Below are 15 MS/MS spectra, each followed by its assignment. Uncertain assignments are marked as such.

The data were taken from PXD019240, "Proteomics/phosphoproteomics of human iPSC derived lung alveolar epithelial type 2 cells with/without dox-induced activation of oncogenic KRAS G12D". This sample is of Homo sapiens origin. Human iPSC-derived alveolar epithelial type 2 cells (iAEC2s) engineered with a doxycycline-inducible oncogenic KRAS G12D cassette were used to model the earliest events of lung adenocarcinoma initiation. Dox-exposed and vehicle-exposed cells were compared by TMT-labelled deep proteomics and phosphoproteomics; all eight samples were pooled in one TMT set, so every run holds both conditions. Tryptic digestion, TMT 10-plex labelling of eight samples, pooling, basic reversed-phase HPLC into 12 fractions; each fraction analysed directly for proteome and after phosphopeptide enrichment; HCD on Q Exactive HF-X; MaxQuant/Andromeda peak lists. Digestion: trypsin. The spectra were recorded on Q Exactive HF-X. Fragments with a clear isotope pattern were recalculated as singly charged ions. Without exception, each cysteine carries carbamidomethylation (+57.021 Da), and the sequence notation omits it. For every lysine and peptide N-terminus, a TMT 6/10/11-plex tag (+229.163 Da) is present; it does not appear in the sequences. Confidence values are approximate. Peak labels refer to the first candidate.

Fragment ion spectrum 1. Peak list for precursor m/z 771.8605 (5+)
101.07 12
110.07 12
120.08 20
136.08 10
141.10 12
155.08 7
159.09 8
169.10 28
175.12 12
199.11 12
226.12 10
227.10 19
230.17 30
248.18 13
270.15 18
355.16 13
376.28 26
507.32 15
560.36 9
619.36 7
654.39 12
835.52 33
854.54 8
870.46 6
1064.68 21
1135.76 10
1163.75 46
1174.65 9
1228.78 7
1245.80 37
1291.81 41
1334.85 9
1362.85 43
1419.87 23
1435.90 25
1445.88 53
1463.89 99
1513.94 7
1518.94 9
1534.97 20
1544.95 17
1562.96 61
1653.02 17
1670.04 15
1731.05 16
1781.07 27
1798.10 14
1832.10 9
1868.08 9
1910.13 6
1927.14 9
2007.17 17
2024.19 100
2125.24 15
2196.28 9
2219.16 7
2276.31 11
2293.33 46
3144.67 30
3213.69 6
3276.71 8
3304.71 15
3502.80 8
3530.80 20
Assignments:
y1 175.12
y5 619.36
y8 1245.80
y12 1670.04
y12 2+ 835.52
y13 1798.10
y14 1927.14
y15 2024.19
y16 2125.24
y17 2196.28
y18 2293.33
b7 854.54
b9 1064.68
b10 1163.75
b11 1291.81
b12 1362.85
b13 1463.89
b14 1562.96
b16 1731.05
b17 1832.10
y8-NH3 1228.78
y12-NH3 1653.02
y13-NH3 1781.07
y14-NH3 1910.13
y15-NH3 2007.17
y18-NH3 2276.31
b13-H2O 1445.88
b14-H2O 1544.95
a10 1135.76
a12 1334.85
a13 1435.90
a14 1534.97
internal PA-CO 141.10
internal PA 169.10
internal TP 199.11
internal QP 226.12
internal PE 227.10
internal PAT 270.15
internal PEQ 355.16
imm(Q) 101.07
imm(F) 120.08
tag ion 230.17
Potential peptides:
1) GVAGALRPLVQATVPATPEQPVLDLKRPFLSR | 0.99
Precursor error: -0.1 ppm
Matched intensity: 79%
Backbone bonds with an ion: 16 of 31
Stretches of unproven order: G1-R7, P8-L9, P21-D24, L25-R27, P28-S31

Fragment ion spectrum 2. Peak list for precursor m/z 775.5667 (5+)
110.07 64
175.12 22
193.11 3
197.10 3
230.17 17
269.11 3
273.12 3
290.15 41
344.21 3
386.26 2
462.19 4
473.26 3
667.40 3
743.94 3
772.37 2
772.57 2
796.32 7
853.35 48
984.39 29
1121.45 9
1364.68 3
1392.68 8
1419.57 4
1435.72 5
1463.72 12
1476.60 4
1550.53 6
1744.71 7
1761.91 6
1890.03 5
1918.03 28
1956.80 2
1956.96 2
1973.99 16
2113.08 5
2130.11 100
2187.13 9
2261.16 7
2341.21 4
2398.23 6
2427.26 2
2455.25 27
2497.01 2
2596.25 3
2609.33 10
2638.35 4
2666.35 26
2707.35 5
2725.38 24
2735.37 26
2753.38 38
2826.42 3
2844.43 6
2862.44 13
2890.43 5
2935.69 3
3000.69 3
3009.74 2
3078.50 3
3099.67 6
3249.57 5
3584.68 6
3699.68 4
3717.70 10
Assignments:
y1 175.12
y2 290.15
y4 462.19
y7 796.32
y8 853.35
y9 984.39
y10 1121.45
y14 1419.57
y15 1476.60
y19 1744.71
y21 1956.80
b1 344.21
b2 473.26
b7 1392.68
b8 1463.72
b10 1918.03
b12 2130.11
b13 2187.13
b15 2341.21
b16 2398.23
b17 2455.25
b19 2609.33
b20 2666.35
b21 2753.38
b22 2890.43
b24 3078.50
b26 3249.57
b29 3584.68
b30 3699.68
y2-NH3 273.12
b12-NH3 2113.08
b21-H2O 2735.37
a7 1364.68
a8 1435.72
a10 1890.03
a17 2427.26
a20 2638.35
a21 2725.38
a22 2862.44
internal HM 269.11
internal PKPD 667.40
imm(H) 110.07
tag ion 230.17
Potential peptides:
1) NECNQCKAPKPDGPGGGPGGSHMGGNYGDDR | 0.99
Precursor error: -0.4 ppm
Matched intensity: 87%
Backbone bonds with an ion: 20 of 30
Stretches of unproven order: C3-K7, P9-K10, P11-D12, P14-G15, P18-G19, G25-N26, G28-D29

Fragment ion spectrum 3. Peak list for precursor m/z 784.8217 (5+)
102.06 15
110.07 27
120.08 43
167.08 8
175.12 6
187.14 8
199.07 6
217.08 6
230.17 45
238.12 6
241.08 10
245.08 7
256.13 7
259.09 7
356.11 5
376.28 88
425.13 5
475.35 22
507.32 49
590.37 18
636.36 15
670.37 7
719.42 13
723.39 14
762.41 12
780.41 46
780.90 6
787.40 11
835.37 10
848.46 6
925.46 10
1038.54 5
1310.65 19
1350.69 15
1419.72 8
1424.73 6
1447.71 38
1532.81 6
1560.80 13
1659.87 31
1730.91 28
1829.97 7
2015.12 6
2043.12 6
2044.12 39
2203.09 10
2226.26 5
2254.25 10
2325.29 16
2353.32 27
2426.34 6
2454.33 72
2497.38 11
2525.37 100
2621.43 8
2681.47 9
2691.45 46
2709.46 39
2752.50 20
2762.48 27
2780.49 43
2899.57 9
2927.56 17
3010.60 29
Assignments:
y1 376.28
y2 507.32
y3 636.36
y4 723.39
y5 780.41
b5 835.37
b8 1350.69
b12 2043.12
b18 2621.43
y5-H2O 762.41
b19-NH3 2691.45
b20-NH3 2762.48
b22-NH3 3010.60
a12 2015.12
internal APS-H2O 238.12
internal APS 256.13
imm(E) 102.06
imm(H) 110.07
imm(F) 120.08
tag ion 230.17
Potential peptides:
1) CVACDASKPTHKPIAEAPSAFTLGSEMK | 0.90
Precursor error: -2.4 ppm
Matched intensity: 41%
Backbone bonds with an ion: 9 of 27
Stretches of unproven order: C1-D5, A6-K8, P9-K12, P13-P18, S19-L23

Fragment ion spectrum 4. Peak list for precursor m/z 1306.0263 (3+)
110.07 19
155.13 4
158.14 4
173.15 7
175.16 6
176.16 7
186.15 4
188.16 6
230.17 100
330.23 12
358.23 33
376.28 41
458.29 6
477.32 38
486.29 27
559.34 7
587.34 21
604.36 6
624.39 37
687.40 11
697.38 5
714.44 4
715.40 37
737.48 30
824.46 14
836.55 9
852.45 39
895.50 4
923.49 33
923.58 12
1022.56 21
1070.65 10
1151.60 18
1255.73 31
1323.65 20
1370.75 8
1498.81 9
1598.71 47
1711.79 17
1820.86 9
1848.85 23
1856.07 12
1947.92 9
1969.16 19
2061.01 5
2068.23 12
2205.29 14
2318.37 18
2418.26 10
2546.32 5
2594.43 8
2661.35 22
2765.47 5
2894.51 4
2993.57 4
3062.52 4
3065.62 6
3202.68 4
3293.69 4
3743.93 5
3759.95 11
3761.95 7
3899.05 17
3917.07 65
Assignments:
y1 376.28
y2 477.32
y3 624.39
y4 737.48
y5 836.55
y6 923.58
y7 1070.65
y9 1255.73
y10 1370.75
y11 1498.81
y12 1856.07
y13 1969.16
y14 2068.23
y15 2205.29
y16 2318.37
y20 2765.47
y21 2894.51
y22 2993.57
b1 358.23
b2 486.29
b3 587.34
b4 715.40
b5 852.45
b6 923.49
b7 1022.56
b8 1151.60
b10 1323.65
b12 1598.71
b13 1711.79
b14 1848.85
b15 1947.92
b16 2061.01
b17 2418.26
b18 2546.32
b19 2661.35
b4-H2O 697.38
b23-H2O 3062.52
a1 330.23
a2 458.29
a3 559.34
a4 687.40
a5 824.46
a6 895.50
a14 1820.86
internal LKQD 714.44
imm(H) 110.07
tag ion 230.17
Potential peptides:
1) QQTQHAVEGDCDIHVLKQDGQFSVLFTK | 0.99
Precursor error: +0.3 ppm
Matched intensity: 84%
Backbone bonds with an ion: 24 of 27
Stretches of unproven order: G9-D10, C11-D12, G20-Q21

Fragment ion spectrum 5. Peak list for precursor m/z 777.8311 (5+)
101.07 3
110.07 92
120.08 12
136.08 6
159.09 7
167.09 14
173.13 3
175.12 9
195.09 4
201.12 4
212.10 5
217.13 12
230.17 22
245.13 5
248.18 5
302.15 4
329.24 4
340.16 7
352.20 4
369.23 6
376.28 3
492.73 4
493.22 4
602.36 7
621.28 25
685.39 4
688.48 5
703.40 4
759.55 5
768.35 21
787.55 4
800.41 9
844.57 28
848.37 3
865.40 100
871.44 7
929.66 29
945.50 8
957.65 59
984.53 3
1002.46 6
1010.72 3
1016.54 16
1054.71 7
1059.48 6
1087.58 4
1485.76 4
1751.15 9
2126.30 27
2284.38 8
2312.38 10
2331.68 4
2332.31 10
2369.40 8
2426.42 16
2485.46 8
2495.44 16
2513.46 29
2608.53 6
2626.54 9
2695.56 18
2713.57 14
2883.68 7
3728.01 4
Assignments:
y1 175.12
y4 493.22
y6 621.28
y7 768.35
y8 865.40
y9 1002.46
y10 1059.48
b2 688.48
b3 787.55
b4 844.57
b5 957.65
b6 1054.71
b10 1751.15
b13 2126.30
b14 2312.38
b15 2369.40
b16 2426.42
b17 2513.46
b18 2626.54
b19 2713.57
b21 2883.68
y8-NH3 848.37
y9-H2O 2+ 492.73
b17-H2O 2495.44
b18-H2O 2608.53
b19-H2O 2695.56
a3 759.55
a5 929.66
a14 2284.38
a17 2485.46
internal GH-CO 167.09
internal SL-CO 173.13
internal GH 195.09
internal SL 201.12
internal PF-CO 217.13
internal PF 245.13
internal PFG 302.15
imm(H) 110.07
imm(F) 120.08
imm(W) 159.09
tag ion 230.17
Potential peptides:
1) TKVGLPPLEKFNNWGGSLSLGHPFGATGCR | 0.99
Precursor error: +1.6 ppm
Matched intensity: 84%
Backbone bonds with an ion: 20 of 29
Stretches of unproven order: T1-K2, P7-K10, F11-N13, G25-A26, T27-C29

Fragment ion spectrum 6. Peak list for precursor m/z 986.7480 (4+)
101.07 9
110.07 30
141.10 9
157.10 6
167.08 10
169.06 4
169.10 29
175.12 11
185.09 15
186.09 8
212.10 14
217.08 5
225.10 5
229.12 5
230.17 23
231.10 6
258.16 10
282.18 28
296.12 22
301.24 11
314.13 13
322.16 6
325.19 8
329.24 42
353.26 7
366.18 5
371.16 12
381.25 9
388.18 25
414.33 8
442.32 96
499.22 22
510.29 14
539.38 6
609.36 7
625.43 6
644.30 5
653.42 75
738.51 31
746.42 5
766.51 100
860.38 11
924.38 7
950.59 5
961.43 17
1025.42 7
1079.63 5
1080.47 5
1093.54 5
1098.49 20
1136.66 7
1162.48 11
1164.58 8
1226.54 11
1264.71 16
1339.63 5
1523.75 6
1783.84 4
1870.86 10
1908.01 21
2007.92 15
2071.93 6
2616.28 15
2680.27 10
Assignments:
y1 175.12
y2 322.16
y7 924.38
y8 1025.42
y9 1162.48
y17 2071.93
y23 2680.27
b1 329.24
b2 442.32
b3 539.38
b4 653.42
b5 766.51
b7 950.59
b8 1079.63
b9 1136.66
b10 1264.71
y2-CH4SO 258.16
y5-CH4SO 644.30
y7-CH4SO 860.38
y8-CH4SO 961.43
y9-CH4SO 1098.49
y10-CH4SO 1226.54
y11-CH4SO 1339.63
y13-CH4SO 1523.75
y15-CH4SO 1783.84
y16-CH4SO 1870.86
y17-CH4SO 2007.92
y23-CH4SO 2616.28
a1 301.24
a2 414.33
a4 625.43
a5 738.51
internal PA-CO 141.10
internal PS-CO 157.10
internal PS-H2O 167.08
internal PA 169.10
internal PS 185.09
internal GQ 186.09
internal PN 212.10
internal SE 217.08
internal HS 225.10
internal VE 229.12
internal PAL 282.18
internal PSE-H2O 296.12
internal PSE 314.13
internal IPN 325.19
internal EVH 366.18
internal PSEG 371.16
internal PALV 381.25
internal PSEGQ 499.22
internal PALVE 510.29
internal PALVEV 609.36
imm(Q) 101.07
imm(H) 110.07
tag ion 230.17
Potential peptides:
1) VIPNLPSEGQPALVEVHSMEALLQHTSEQEEM[Oxidation]R | 0.90
Precursor error: -0.7 ppm
Matched intensity: 91%
Backbone bonds with an ion: 15 of 32
Stretches of unproven order: P6-S7, P11-V16, H17-Q24, S27-E31

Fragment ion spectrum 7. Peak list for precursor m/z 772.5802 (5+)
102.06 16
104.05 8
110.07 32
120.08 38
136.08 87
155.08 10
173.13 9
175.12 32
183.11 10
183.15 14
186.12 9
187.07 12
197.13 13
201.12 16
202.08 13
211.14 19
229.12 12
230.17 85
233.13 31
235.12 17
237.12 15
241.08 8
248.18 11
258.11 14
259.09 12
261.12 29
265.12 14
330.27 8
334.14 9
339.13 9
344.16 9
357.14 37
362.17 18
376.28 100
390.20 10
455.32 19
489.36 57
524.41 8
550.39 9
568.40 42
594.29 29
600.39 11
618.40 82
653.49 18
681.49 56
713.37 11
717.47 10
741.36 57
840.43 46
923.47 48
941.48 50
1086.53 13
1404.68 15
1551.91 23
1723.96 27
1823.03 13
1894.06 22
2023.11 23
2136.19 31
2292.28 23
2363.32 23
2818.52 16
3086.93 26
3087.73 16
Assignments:
y1 376.28
y2 489.36
y3 618.40
y4 717.47
b1 390.20
b3 594.29
b4 741.36
b5 840.43
b6 941.48
b10 1404.68
y3-H2O 600.39
b6-H2O 923.47
b7-H2O 1086.53
a4 713.37
internal VT-CO 173.13
internal VT-H2O 183.11
internal AD 187.07
internal VT 201.12
internal SN 202.08
internal VE 229.12
internal PH 235.12
internal TY-CO 237.12
internal EE-H2O 241.08
internal ADA 258.11
internal EE 259.09
internal TY 265.12
imm(E) 102.06
imm(M) 104.05
imm(H) 110.07
imm(F) 120.08
imm(Y) 136.08
tag ion 230.17
Potential peptides:
1) CFGFVTYSNVEEADAAMAASPHAVDGNTVELK | 0.90
Precursor error: -0.0 ppm
Matched intensity: 59%
Backbone bonds with an ion: 10 of 31
Stretches of unproven order: F2-G3, Y7-V10, E11-T28

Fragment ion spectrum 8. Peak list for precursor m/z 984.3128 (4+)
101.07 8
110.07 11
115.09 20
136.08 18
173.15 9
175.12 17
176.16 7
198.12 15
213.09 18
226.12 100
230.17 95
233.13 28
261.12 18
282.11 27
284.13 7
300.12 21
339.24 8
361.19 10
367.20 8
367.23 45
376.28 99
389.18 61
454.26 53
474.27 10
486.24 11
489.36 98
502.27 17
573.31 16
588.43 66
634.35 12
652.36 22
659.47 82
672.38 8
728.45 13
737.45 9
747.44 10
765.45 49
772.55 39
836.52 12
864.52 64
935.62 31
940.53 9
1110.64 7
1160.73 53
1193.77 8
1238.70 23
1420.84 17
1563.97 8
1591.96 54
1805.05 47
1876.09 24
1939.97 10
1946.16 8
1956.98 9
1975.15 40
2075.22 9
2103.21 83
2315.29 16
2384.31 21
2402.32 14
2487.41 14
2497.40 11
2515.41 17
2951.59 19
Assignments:
y1 376.28
y2 489.36
y3 588.43
y4 659.47
y5 772.55
y6 935.62
y8 1160.73
y10 1420.84
b1 367.23
b2 454.26
b4 652.36
b5 765.45
b6 864.52
b11 1591.96
b4-H2O 634.35
b5-H2O 747.44
b19-NH3 2384.31
b20-NH3 2497.40
a1 339.24
a5 737.45
a6 836.52
a11 1563.97
internal QP-CO 198.12
internal PD 213.09
internal QP 226.12
internal PY-CO 233.13
internal PY 261.12
internal PDS-H2O 282.11
internal PDA 284.13
internal PDS 300.12
internal YPQ 389.18
internal PYPQ 486.24
internal PQYL 502.27
internal PQYLA 573.31
internal PQYLAV 672.38
internal PTATK 728.45
imm(Q) 101.07
imm(H) 110.07
imm(Y) 136.08
tag ion 230.17
Potential peptides:
1) HSPTLVPTATKPDAVQPDSLPYPQYLAVIK | 0.90
Precursor error: -0.1 ppm
Matched intensity: 76%
Backbone bonds with an ion: 14 of 29
Stretches of unproven order: P3-T4, P7-K11, P12-L20, P21-Y22, P23-Q24

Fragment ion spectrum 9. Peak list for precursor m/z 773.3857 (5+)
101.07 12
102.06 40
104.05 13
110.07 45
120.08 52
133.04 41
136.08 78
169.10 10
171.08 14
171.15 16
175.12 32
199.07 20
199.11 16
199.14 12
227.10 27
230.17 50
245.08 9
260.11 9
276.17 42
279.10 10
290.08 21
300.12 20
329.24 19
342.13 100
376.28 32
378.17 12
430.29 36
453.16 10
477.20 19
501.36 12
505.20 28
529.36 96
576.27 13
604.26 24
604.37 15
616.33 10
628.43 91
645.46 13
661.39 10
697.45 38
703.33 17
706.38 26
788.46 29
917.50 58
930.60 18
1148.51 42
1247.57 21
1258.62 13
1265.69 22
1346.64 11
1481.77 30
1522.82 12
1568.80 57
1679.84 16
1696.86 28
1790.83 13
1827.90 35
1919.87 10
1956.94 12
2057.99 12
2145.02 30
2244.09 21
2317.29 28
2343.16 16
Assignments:
y1 175.12
y2 276.17
y6 706.38
y9 1265.69
y11 1481.77
y12 1568.80
y13 1696.86
y14 1827.90
y15 1956.94
y16 2057.99
y17 2145.02
y18 2244.09
y19 2343.16
b1 329.24
b2 430.29
b3 529.36
b4 628.43
b5 788.46
b6 917.50
b9 1258.62
y13-NH3 1679.84
a3 501.36
internal VV-CO 171.15
internal EP-CO 199.11
internal VV 199.14
internal EP 227.10
internal ED 245.08
internal VC 260.11
internal DY 279.10
internal CE 290.08
internal PED 342.13
internal DYV 378.17
internal PEDY 505.20
internal PEDYV 604.26
internal PEDYVV 703.33
imm(Q) 101.07
imm(E) 102.06
imm(M) 104.05
imm(C(cam)) 133.04
imm(Y) 136.08
tag ion 230.17
Potential peptides:
1) VTVVCEPEDYVVVSTEMQSSESKDTSLETR | 0.99
Precursor error: +0.4 ppm
Matched intensity: 73%
Backbone bonds with an ion: 20 of 29
Stretches of unproven order: P7-D9, Y10-V11, S20-E21, S22-D24, T25-E28

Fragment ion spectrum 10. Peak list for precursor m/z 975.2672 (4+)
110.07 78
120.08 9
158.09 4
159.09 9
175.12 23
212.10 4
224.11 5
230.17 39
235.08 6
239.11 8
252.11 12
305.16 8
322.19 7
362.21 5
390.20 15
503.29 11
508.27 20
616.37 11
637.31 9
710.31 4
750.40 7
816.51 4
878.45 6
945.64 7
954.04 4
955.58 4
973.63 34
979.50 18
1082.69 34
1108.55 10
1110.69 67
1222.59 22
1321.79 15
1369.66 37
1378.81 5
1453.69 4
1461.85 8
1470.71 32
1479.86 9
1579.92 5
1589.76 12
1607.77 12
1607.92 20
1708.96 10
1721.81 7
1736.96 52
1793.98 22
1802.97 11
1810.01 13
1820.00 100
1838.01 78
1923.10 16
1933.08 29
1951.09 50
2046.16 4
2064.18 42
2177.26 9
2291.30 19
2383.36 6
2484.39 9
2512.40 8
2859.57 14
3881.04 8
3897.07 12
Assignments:
y1 175.12
y2 322.19
y3 508.27
y4 637.31
y5 750.40
y6 878.45
y7 979.50
y8 1108.55
y9 1222.59
y10 1369.66
y11 1470.71
y12 1607.77
y13 1721.81
b1 390.20
b2 503.29
b3 616.37
b4 973.63
b5 1110.69
b7 1321.79
b8 1378.81
b9 1479.86
b10 1607.92
b11 1736.96
b12 1838.01
b13 1951.09
b14 2064.18
b15 2177.26
b16 2291.30
y1-NH3 158.09
y2-NH3 305.16
y11-NH3 1453.69
y12-H2O 1589.76
b9-H2O 1461.85
b12-H2O 1820.00
b13-H2O 1933.08
b14-H2O 2046.16
b18-NH3 2512.40
a1 362.21
a4 945.64
a5 1082.69
a10 1579.92
a11 1708.96
a12 1810.01
a13 1923.10
internal PN 212.10
internal NH-CO 224.11
internal HT 239.11
internal NH 252.11
imm(H) 110.07
imm(F) 120.08
imm(W) 159.09
tag ion 230.17
Potential peptides:
1) CIIKHPNGTQETILLNHTFNETQIEWFR | 0.99
Precursor error: -0.1 ppm
Matched intensity: 91%
Backbone bonds with an ion: 26 of 27
Stretches of unproven order: P6-N7

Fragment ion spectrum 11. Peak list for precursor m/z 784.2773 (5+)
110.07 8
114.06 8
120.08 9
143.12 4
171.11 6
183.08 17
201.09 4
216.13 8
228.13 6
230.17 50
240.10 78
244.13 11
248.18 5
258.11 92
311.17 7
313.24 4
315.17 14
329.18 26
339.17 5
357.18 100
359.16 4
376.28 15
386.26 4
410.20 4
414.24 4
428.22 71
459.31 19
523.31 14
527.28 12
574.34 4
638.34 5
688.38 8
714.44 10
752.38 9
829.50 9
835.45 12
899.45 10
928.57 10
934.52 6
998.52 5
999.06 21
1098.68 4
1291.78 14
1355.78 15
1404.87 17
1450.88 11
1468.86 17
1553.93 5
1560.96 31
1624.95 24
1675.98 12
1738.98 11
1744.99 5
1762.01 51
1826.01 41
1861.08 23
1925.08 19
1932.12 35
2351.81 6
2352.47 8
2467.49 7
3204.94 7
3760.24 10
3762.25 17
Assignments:
y1 376.28
y5 714.44
y11 1450.88
b13 1553.93
b19 2467.49
tag ion 230.17
Potential peptides:
1) LATNAAVTVLRVDQIIMAKPAGGPKPPSGK | 0.60

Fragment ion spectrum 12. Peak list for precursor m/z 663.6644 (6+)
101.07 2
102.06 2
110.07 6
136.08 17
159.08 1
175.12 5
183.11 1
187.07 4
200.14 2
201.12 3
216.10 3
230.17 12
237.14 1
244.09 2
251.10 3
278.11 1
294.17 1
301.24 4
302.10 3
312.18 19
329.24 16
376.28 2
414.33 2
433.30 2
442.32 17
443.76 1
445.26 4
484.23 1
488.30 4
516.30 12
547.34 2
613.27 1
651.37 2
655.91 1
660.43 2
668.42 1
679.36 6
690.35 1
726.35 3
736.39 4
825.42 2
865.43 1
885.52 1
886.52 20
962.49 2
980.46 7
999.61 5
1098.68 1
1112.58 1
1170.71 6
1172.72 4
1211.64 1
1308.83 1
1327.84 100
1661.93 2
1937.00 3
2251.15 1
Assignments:
y1 175.12
y2 312.18
y4 484.23
y5 613.27
y6 726.35
y7 825.42
y8 962.49
y13 1661.93
y15 1937.00
y18 2251.15
b3 445.26
b4 516.30
b5 679.36
b6 736.39
b7 865.43
b8 980.46
y2-H2O 294.17
a4 488.30
a5 651.37
internal GAD 244.09
internal GED 302.10
internal CDGK 690.35
imm(Q) 101.07
imm(E) 102.06
imm(H) 110.07
imm(Y) 136.08
tag ion 230.17
Potential peptides:
1) TGGAYGEDLGADYNLSQVCDGKVSVHVIEGDHR | 0.99
Precursor error: +0.0 ppm
Matched intensity: 37%
Backbone bonds with an ion: 16 of 32
Stretches of unproven order: T1-G3, L9-L15, S16-V18, C19-D20, G21-V25, G30-D31

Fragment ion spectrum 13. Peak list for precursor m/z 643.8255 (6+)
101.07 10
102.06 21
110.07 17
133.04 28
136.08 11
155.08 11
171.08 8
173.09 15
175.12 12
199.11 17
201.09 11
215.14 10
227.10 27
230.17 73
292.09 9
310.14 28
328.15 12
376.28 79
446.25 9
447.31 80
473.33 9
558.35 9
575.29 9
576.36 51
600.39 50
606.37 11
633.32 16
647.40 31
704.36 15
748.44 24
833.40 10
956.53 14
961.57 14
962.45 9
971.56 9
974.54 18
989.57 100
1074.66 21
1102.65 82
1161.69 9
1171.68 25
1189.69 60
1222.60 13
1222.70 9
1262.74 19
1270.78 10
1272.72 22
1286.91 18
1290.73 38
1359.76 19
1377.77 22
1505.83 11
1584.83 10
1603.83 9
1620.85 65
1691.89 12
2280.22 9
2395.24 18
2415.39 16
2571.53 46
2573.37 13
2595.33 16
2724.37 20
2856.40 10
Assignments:
y1 376.28
y2 447.31
y3 576.36
y4 647.40
y5 748.44
y7 974.54
b2 446.25
b3 575.29
b5 989.57
b6 1102.65
b7 1189.69
b8 1290.73
b9 1377.77
b10 1505.83
b11 1620.85
b12 1691.89
b15 2280.22
b16 2395.24
b18 2595.33
b19 2724.37
y3-H2O 558.35
y7-H2O 956.53
b5-H2O 971.56
b7-H2O 1171.68
b8-H2O 1272.72
b9-H2O 1359.76
b11-NH3 1603.83
a5 961.57
a6 1074.66
a7 1161.69
a8 1262.74
internal TA-H2O 155.08
internal TA 173.09
internal PE-CO 199.11
internal AE 201.09
internal PE 227.10
internal PET-H2O 310.14
internal PET 328.15
internal CKD 633.32
internal ACKD 704.36
imm(Q) 101.07
imm(E) 102.06
imm(C(cam)) 133.04
tag ion 230.17
Potential peptides:
1) SEEGKLSTSQDAACKDAEECPETAEAK | 0.99
Precursor error: -0.6 ppm
Matched intensity: 80%
Backbone bonds with an ion: 20 of 26
Stretches of unproven order: S1-E2, G4-K5, A13-K15, A17-E18, P21-E22

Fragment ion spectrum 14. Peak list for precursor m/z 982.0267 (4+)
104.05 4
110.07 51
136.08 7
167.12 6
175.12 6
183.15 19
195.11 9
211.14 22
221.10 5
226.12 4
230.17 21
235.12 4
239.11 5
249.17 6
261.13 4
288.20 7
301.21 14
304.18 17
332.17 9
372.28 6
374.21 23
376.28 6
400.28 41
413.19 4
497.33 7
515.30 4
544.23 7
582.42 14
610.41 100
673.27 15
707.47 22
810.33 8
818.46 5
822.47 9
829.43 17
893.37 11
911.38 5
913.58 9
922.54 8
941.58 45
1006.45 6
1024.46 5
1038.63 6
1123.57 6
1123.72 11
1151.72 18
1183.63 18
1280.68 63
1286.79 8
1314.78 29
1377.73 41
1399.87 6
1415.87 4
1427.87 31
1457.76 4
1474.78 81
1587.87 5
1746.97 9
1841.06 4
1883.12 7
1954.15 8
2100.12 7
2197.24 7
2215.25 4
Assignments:
y1 175.12
y7 829.43
y11 1183.63
y12 1280.68
y13 1377.73
y14 1474.78
y15 1587.87
b1 301.21
b2 400.28
b3 497.33
b4 610.41
b5 707.47
b7 941.58
b8 1038.63
b9 1151.72
b10 1314.78
b11 1427.87
b17 2100.12
y14-NH3 1457.76
a2 372.28
a4 582.42
a7 913.58
a9 1123.72
a10 1286.79
a11 1399.87
internal PP-CO 167.12
internal PI-CO 183.15
internal PP 195.11
internal PI 211.14
internal HT-H2O 221.10
internal QP 226.12
internal PH 235.12
internal HT 239.11
internal PPH 332.17
internal PIY 374.21
internal PPSM 413.19
internal PPSMM 544.23
internal PPSMME 673.27
imm(M) 104.05
imm(H) 110.07
imm(Y) 136.08
tag ion 230.17
Potential peptides:
1) AVPIPPHPIYIPPSMMEHTLPPPPSGLPFNAQPR | 0.99
Precursor error: -0.2 ppm
Matched intensity: 84%
Backbone bonds with an ion: 18 of 33
Stretches of unproven order: P6-H7, P12-E17, H18-T19, P24-L27, P28-P33

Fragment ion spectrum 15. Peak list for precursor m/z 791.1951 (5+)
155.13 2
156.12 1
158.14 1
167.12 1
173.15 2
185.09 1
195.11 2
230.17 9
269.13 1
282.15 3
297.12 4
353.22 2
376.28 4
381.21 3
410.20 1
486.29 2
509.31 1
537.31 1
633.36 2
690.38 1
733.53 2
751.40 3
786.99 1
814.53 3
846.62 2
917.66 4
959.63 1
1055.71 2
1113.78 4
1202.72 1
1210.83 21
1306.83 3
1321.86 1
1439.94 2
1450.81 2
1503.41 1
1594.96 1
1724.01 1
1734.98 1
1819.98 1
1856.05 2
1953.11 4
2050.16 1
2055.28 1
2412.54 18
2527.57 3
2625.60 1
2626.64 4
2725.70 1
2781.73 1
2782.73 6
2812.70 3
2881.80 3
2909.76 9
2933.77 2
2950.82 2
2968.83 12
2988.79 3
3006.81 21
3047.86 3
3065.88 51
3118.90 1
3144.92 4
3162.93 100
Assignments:
y1 376.28
y5 814.53
y11 1450.81
y15 1819.98
b3 486.29
b4 633.36
b5 690.38
tag ion 230.17
Potential peptides:
1) NAAFGQSGGAGSDSNSPGNVQPNSAPSVESHPVLEK | 0.60